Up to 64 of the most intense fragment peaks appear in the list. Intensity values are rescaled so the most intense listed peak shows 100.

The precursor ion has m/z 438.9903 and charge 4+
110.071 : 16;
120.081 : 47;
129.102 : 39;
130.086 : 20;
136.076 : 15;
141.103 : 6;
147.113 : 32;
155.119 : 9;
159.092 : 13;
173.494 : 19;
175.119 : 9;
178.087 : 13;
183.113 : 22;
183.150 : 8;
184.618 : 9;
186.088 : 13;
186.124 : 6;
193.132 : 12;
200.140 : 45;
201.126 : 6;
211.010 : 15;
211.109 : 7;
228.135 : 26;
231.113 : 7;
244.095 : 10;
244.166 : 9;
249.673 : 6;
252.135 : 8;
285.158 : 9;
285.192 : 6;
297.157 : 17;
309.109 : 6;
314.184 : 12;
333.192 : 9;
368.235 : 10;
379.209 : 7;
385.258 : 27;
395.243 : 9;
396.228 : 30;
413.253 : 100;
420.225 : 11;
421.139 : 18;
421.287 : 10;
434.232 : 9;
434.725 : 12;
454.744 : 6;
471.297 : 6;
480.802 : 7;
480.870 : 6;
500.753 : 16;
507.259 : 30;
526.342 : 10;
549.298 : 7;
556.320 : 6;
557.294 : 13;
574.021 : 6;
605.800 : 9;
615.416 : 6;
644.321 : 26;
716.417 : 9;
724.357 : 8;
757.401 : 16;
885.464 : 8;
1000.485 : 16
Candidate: KGQVINLDQLHSSWK
Confidence: 99%
Other possibilities: none found
Elemental formula: C78H125N23O23 | Calculated mass: 1751.9319 Da | Taxon: Homo sapiens
Explained peaks:
* 110.07 = imm(H)
* 129.10 = y1-H2O
* 130.09 = y1-NH3
* 147.11 = y1
* 159.09 = imm(W)
* 186.09 = internal GQ
* 186.12 = b2
* 200.14 = internal QV-CO
* 228.14 = internal QV
* 244.10 = internal DQ
* 285.16 = internal GQV
* 297.16 = b3-NH3
* 314.18 = b3
* 333.19 = y2
* 368.24 = b7-H2O++
* 379.21 = y6++
* 385.26 = a4
* 395.24 = b4-H2O
* 396.23 = b4-NH3
* 413.25 = b4
* 420.23 = y3
* 434.23 = y7-H2O++
* 434.73 = y7-NH3++
* 500.75 = y8++
* 507.26 = y4
* 526.34 = b5
* 557.29 = y9++
* 605.80 = y10-NH3++
* 644.32 = y5
* 757.40 = y6
* 885.46 = y7
* 1000.49 = y8

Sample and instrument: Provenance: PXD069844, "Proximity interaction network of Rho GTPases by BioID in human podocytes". The specimen is from Homo sapiens. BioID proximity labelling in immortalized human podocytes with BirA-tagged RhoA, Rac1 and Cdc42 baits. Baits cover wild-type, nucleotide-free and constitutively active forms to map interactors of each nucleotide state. The sample: material: immortalized podocytes, streptavidin pulldown; treatment: BioID bait Cdc42; genotype: wild type. For digestion, trypsin was used. The data come from Orbitrap Fusion.